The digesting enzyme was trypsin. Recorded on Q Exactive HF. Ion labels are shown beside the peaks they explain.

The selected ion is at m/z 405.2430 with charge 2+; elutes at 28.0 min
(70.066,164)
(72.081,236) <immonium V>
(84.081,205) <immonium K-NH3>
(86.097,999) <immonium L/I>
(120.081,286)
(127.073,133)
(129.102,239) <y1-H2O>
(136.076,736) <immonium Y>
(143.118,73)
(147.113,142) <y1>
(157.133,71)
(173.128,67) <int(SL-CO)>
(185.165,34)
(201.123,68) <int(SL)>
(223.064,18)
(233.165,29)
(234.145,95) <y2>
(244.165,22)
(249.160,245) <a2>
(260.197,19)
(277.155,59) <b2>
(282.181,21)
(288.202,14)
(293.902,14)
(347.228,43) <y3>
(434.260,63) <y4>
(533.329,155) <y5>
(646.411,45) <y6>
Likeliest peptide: YLVSLSK
Estimated confidence: 99%
Modifications: none
Precursor mass error: +2.5 ppm
Bonds covered: 6 of 6
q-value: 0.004
Stretches of unproven order: none